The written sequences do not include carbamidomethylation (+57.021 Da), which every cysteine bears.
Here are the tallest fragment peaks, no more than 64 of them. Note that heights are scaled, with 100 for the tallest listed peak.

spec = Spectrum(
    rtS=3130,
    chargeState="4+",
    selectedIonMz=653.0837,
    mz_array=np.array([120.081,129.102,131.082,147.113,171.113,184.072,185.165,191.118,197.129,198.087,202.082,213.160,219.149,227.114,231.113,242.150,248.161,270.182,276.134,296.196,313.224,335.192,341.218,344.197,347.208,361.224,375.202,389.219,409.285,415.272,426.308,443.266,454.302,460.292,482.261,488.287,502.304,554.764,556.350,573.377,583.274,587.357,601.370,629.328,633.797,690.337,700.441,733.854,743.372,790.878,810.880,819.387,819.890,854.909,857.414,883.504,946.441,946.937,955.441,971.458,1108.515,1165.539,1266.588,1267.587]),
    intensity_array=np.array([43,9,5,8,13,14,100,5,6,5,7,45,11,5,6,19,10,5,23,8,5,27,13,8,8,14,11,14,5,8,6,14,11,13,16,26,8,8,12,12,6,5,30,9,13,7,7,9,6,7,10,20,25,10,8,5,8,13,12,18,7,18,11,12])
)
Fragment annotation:
| m/z | ion |
|---|---|
| 147.113 | y_1 |
| 248.161 | y_2 |
| 335.192 | y_3 |
| 482.261 | y_4 |
| 629.328 | y_5 |
| 743.372 | y_6 |
| 857.414 | y_7 |
| 971.458 | y_8 |
| 1108.515 | y_9 |
| 554.764 | y_9++ |
| 1165.539 | y_10 |
| 583.274 | y_10++ |
| 1266.588 | y_11 |
| 633.797 | y_11++ |
| 690.337 | y_12++ |
| 733.854 | y_13++ |
| 790.878 | y_14++ |
| 819.387 | y_15++ |
| 854.909 | y_16++ |
| 955.441 | y_19++ |
| 213.160 | b_2 |
| 454.302 | b_5 |
| 601.370 | b_6 |
| 700.441 | b_7 |
| 129.102 | y_1-H2O |
| 810.880 | y_15-NH3++ |
| 946.441 | y_19-H2O++ |
| 946.937 | y_19-NH3++ |
| 883.504 | b_10-H2O |
| 185.165 | a_2 |
| 426.308 | a_5 |
| 573.377 | a_6 |
| 171.113 | int. LG |
| 184.072 | int. NS-H2O |
| 202.082 | int. NS |
| 242.150 | int. LGA |
| 270.182 | int. VLG |
| 276.134 | int. GAF |
| 341.218 | int. VLGA |
| 375.202 | int. GAFV |
| 389.219 | int. LGAF |
| 120.081 | immonium F |
| 819.890 | y_15++ isotope |
| 1267.587 | y_11 isotope |
Best candidate: LVLGAFVGGSAGNSLTGHNNNFFSTK - 99%
Formula: C116H177N33O36
Monoisotopic mass: 2608.3034 Da
Error: +0.9 ppm
Bond coverage: 20 of 25
From protein: Ficolin-1 (FCN1, O00602)
Position in protein: 234-259

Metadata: The biological source of the sample is Homo sapiens. Proteolytic enzyme: trypsin. Acquired with HCD fragmentation.